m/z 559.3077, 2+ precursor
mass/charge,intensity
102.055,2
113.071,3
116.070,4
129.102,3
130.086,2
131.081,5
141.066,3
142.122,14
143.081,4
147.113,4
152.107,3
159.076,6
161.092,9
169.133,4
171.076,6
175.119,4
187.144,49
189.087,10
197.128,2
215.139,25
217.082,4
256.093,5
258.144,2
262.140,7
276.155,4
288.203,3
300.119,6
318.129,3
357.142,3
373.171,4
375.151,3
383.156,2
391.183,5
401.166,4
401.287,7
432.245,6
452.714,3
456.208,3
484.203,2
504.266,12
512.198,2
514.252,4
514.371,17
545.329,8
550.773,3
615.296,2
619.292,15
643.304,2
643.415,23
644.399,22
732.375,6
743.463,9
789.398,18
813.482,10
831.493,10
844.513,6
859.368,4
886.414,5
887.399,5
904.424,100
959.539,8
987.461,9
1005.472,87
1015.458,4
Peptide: GTDTVVLGVEK
Probability: 0.99
Molecular formula: C48H84N12O18
Precursor error: -1.6 ppm
Backbone bonds with an ion: 8 of 10
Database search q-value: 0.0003
Precursor neutral mass: 1116.601 Da
Labelled peaks: {"y6": 644.399, "y7": 743.463, "y9": 959.539, "y5": 545.329, "y8": 844.513, "b2": 159.076, "y4": 432.245, "b3-H2O": 256.093, "a2": 131.081, "y1": 147.113, "y2": 276.155, "b4-H2O": 357.142, "y1-H2O": 129.102, "b2-H2O": 141.066, "b4": 375.151, "b5-H2O": 456.208, "y1-NH3": 130.086, "Imm-E": 102.055, "y2-H2O": 258.144}

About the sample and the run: organism=Nicotiana benthamiana. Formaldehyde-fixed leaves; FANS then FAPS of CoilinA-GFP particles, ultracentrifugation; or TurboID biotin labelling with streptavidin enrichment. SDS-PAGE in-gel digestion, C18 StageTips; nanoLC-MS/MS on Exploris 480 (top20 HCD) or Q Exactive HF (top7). Digest: trypsin. The software merged each recognised isotope cluster into one peak at charge 1.